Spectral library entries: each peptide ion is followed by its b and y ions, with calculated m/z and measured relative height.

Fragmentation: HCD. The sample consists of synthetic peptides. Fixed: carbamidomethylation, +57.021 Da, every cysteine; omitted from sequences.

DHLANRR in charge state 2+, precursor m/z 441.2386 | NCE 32
175.119,0.66 y1
253.093,0.39 b2
383.725,1.00 y6^2
516.300,0.11 y4
629.384,0.23 y5

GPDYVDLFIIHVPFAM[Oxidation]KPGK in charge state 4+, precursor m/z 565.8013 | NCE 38
147.113,0.12 y1
155.081,0.30 b2
204.134,0.10 y2
270.108,0.60 b3
301.187,0.58 y3
397.715,0.04 y7^2
414.234,0.08 y11^3
429.282,0.14 y4
433.172,0.12 b4
446.241,0.15 y8^2
495.776,0.06 y9^2
532.240,0.10 b5
564.305,0.10 y10^2
576.317,0.09 y5
620.847,0.09 y11^2
647.267,0.11 b6
647.354,0.11 y6
677.389,0.07 y12^2
750.923,0.14 y13^2
760.351,0.06 b7
807.465,0.05 y14^2
864.979,0.11 y15^2
891.476,1.00 y8
990.544,0.20 y9
1127.603,0.14 y10

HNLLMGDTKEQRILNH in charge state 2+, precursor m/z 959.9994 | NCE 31
156.077,0.62 y1
252.109,1.00 b2
270.120,0.18 y2
365.193,0.60 b3
383.204,0.09 y3
478.277,0.51 b4
609.318,0.29 b5
652.389,0.05 y5
666.339,0.06 b6
712.359,0.04 b12^2
721.364,0.04 y12^2
768.901,0.05 b13^2
777.906,0.09 y13^2
780.448,0.19 y6
781.366,0.25 b7
825.443,0.14 b14^2
834.448,0.15 y14^2
882.465,0.46 b15^2
891.470,0.84 y15^2
909.490,0.15 y7
1010.509,0.07 b9
1037.585,0.10 y8
1138.633,0.37 y9
1253.660,0.09 y10
1267.610,0.03 b11
1310.681,0.49 y11
1423.711,0.06 b12
1441.722,0.44 y12
1536.795,0.05 b13
1554.806,0.23 y13
1649.879,0.06 b14
1667.890,0.19 y14
1763.922,0.05 b15
1781.933,0.03 y15